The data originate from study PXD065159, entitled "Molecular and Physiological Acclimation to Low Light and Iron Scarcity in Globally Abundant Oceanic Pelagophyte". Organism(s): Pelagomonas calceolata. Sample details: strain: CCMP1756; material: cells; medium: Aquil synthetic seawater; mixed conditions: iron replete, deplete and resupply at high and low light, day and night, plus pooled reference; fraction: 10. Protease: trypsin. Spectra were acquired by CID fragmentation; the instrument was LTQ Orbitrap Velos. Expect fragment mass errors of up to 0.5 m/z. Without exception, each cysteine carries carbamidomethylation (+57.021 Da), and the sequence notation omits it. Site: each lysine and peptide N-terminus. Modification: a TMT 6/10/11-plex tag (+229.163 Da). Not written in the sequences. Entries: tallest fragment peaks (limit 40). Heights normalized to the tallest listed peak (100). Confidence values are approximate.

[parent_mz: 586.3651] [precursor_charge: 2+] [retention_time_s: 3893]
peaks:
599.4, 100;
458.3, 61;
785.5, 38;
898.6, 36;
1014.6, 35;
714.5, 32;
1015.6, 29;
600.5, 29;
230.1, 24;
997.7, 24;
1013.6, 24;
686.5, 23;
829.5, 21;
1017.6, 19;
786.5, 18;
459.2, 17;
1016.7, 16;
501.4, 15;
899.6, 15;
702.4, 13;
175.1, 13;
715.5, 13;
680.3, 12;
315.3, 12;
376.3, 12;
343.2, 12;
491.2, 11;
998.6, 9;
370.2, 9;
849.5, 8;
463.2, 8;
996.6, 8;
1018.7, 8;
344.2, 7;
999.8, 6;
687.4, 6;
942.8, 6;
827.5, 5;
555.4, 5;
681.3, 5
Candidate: IDDLVLVR (99%)
Modifications: only the fixed ones | Formula: C50[13C]4H95N12[15N]O15 | Calculated monoisotopic mass: 1170.7175 Da | Precursor mass error: -1.6 ppm | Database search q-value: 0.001
Ions assigned: 599.4 [y5]; 458.3 [b2]; 785.5 [b5]; 898.6 [b6]; 714.5 [y6]; 600.5 [y5 M+1]; 997.7 [b7]; 686.5 [b4]; 829.5 [y7]; 786.5 [b5 M+1]; 459.2 [b2 M+1]; 899.6 [b6 M+1]; 175.1 [y1]; 715.5 [y6 M+1]; 315.3 [a1]; 343.2 [b1]; 998.6 [b7 M+1]; 370.2 [y3-NH3]; 687.4 [b4 M+1]; 555.4 [b3-H2O]